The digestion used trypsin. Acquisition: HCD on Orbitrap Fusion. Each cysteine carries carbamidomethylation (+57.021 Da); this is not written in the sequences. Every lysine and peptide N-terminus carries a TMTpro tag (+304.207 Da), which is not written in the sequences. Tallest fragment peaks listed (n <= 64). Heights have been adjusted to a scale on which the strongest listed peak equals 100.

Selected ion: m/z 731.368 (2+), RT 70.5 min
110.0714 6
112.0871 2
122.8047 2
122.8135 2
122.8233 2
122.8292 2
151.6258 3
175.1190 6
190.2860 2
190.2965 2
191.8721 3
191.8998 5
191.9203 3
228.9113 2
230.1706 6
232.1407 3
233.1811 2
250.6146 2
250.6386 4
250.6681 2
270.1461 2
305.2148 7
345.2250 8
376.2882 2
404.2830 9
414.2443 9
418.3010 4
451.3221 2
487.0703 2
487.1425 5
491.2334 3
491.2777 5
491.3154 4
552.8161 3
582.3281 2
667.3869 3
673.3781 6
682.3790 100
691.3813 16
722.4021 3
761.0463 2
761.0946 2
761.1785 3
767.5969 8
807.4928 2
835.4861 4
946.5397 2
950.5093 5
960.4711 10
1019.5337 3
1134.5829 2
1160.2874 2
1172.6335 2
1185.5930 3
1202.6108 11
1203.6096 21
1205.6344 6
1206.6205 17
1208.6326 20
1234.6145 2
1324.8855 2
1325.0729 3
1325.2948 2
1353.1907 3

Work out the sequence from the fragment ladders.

Taking the precursor at m/z 731.368 with its charge of 2+, we get a neutral mass of 1460.721 Da.

y ions in order from the C-terminus, measured from water plus a proton (19.018):
y1 175.1190: +156.1012 = R
y2 232.1407: +57.0217 = G
y3 345.2250: +113.0843 = L/I
Gap between the last y ion and the whole peptide (MH+): 1116.50 = residues not identified by this step

b series, reading in from the N-terminus, initial value a proton (1.007):
b1 404.2830: +403.2757 = V with the terminal +304.21
b2 491.3154: +87.0324 = S
b? 722.4021: +231.0867 = a gap that may be A + C(+57.02) (this step gives no order)
b? 835.4861: +113.0840 = L/I
b? 950.5093: +115.0232 = D

Between the cleavages of b 950.5093 and y 345.2250, by the precursor mass: 167.00 = S(+79.97)

The steps fix VS[231.0867]LDS[Phospho]LGR, where a mass stands for residues that they leave open. Read L as L or I.

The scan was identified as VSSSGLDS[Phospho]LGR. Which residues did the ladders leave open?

- SSG: calculated 231.086, observed 231.0867
The whole peptide comes to 1460.720 Da, against 1460.721 measured.

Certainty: almost certain, 99%
Fragment assignments:
- 112.0871: imm(R-NH3)
- 175.1190: y1
- 232.1407: y2
- 305.2148: intact tag
- 345.2250: y3
- 376.2882: a1
- 404.2830: b1
- 414.2443: y4-H3PO4
- 491.3154: b2
- 682.3790: precursor-H3PO4²⁺
- 722.4021: b5
- 807.4928: a6
- 835.4861: b6
- 950.5093: b7
- 960.4711: y10-H3PO4
- 1019.5337: b8-H3PO4